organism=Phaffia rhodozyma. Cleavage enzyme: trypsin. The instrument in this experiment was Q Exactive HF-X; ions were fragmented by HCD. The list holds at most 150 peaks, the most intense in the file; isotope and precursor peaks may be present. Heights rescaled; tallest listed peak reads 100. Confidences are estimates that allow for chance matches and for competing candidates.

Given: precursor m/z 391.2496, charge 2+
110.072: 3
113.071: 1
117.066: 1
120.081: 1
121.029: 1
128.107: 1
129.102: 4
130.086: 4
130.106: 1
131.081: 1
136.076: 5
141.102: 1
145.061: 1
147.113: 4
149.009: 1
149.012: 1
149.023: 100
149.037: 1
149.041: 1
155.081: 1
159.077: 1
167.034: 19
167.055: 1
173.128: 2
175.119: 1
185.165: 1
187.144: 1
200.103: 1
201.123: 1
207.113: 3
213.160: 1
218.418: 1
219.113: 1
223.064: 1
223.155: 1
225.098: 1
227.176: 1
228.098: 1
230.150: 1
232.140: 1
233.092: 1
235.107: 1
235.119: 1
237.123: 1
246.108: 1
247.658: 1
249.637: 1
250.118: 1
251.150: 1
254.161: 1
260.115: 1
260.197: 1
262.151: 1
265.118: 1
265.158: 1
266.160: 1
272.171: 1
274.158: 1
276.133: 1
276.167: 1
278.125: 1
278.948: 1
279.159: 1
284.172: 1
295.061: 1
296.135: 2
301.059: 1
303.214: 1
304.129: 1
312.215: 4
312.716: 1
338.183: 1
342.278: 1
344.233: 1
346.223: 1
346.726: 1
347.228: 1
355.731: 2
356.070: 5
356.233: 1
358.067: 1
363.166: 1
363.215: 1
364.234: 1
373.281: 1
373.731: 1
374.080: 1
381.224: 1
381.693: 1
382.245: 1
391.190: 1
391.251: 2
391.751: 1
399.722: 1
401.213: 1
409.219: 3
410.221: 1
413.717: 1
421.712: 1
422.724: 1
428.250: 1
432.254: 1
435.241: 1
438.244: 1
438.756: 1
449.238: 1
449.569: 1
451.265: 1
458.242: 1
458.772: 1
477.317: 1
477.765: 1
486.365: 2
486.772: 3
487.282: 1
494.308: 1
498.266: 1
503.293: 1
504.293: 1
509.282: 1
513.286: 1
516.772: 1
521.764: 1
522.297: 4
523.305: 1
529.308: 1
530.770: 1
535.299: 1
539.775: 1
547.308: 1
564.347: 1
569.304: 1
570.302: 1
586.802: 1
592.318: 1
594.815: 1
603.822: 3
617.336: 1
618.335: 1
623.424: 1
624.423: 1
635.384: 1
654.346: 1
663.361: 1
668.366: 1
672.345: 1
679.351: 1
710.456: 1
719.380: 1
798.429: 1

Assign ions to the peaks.
110.07: imm. H, 129.10: y(1)-H2O+, 130.09: y(1)-NH3+, 130.11: y(1)-H2O+ isotope, 131.08: a(2)+, 147.11: y(1)+, 159.08: b(2)+, 260.20: y(2)+, 278.13: b(3)-H2O+, 296.14: b(3)+, 312.22: y(5)++, 312.72: y(5)++ isotope, 355.73: y(6)++, 356.23: y(6)++ isotope, 373.28: y(3)+, 382.25: p-H2O++, 391.25: p++, 391.75: p++ isotope, 409.22: b(4)+, 410.22: b(4)+ isotope, 486.37: y(4)+, 504.29: b(5)-H2O+, 623.42: y(5)+, 624.42: y(5)+ isotope, 635.38: b(6)+, 710.46: y(6)+

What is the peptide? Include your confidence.
ASHLLIK, 0.99
Apparently also in the isolation window: LSGTYAPRPSPGPHK, charge 4, m/z 391.96; its peaks: 201.12: b(2)+, 284.17: y(2)+, 381.22: y(3)+, 438.24: y(4)+, 535.30: y(5)+, 719.38: y(7)+